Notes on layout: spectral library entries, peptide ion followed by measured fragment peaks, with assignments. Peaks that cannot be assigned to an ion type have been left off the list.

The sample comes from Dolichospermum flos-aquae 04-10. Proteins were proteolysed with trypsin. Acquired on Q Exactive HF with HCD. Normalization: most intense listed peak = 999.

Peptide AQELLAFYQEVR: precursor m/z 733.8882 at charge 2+
(101.072, 84) = Q immonium, (120.082, 73) = F immonium, (136.076, 49) = Y immonium, (157.134, 24) = int. LA-CO,
(158.093, 39) = y1-NH3, (172.109, 35) = a2, (175.120, 190) = y1, (183.077, 319) = b2-NH3,
(185.129, 35) = int. LA, (199.182, 25) = int. LL-CO, (200.104, 728) = b2, (215.140, 78) = int. EL-CO,
(219.114, 19) = int. AF, (227.176, 33) = int. LL, (240.099, 41) = int. QE-H2O, (243.135, 124) = int. EL,
(257.162, 25) = y2-NH3, (258.110, 130) = int. QE, (274.189, 193) = y2, (292.130, 34) = int. YQ,
(298.214, 28) = int. LLA, (301.152, 17) = a3, (311.138, 27) = b3-H2O, (312.120, 102) = b3-NH3,
(329.147, 571) = b3, (332.198, 22) = int. LAF, (338.209, 71) = int. ELL-H2O, (353.183, 30) = int. QEL-H2O,
(356.219, 58) = int. ELL, (371.194, 79) = int. QEL, (403.233, 33) = y3, (414.237, 36) = a4,
(421.173, 21) = int. YQE, (425.205, 66) = b4-NH3, (427.257, 44) = int. ELLA, (439.200, 26) = int. FYQ,
(442.232, 110) = b4, (495.261, 21) = int. LAFY, (514.265, 32) = y4-NH3, (527.323, 17) = a5,
(531.292, 114) = y4, (538.288, 24) = b5-NH3, (555.317, 22) = b5, (568.243, 29) = int. FYQE,
(677.327, 22) = y5-NH3, (694.355, 250) = y5, (824.399, 19) = y6-NH3, (841.424, 487) = y6,
(895.432, 27) = y7-NH3, (912.461, 999) = y7, (1025.546, 667) = y8, (1138.631, 319) = y9,
(1249.659, 43) = y10-H2O, (1267.674, 399) = y10
Posterior probability: 0.99